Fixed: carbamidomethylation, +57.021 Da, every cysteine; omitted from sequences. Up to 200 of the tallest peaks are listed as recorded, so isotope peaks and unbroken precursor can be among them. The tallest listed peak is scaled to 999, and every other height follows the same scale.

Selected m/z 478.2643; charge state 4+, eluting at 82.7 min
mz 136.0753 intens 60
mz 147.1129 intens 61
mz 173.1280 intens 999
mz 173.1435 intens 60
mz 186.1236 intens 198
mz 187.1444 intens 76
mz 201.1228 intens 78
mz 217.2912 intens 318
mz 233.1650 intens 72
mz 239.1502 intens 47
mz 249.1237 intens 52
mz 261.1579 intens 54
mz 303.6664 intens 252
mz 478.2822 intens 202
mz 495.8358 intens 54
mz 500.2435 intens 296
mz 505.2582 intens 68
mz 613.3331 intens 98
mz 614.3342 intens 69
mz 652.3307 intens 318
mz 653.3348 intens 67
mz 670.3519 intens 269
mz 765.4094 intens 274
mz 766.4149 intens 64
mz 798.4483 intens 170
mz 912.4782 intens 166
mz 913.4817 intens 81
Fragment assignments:
y1 147.1129
y4 505.2582
y5 652.3307
y6 765.4094
y7 912.4782
y11^2 670.3519
b2 201.1228
a2 173.1280
internal-GK 186.1236
internal-FL-28 233.1650
internal-FL 261.1579
internal-VRDE 500.2435
y5+i 653.3348
y6+i 766.4149
y7+i 913.4817
Shortlist:
* SIVRDEIGKFLFEQTK, 90%
Modified residues: none
Elemental formula: C87H140N22O26
Calculated mass: 1909.0309 Da
Intensity explained: 68%
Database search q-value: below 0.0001
From protein: Ribonuclease J (rnj, A0AAX1K353)
Location: 526-541
Organism: Streptococcus mutans
Neutral mass: 1909.028 Da

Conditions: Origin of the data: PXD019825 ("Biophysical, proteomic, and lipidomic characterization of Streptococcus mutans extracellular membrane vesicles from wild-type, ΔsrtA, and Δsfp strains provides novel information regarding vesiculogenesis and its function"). The sample comes from Streptococcus mutans serotype C. Sample conditions: material: cytoplasmic membrane; medium: Terleckyj defined medium; genotype: wild type. Proteins were digested with trypsin. Instrument used: Q Exactive HF.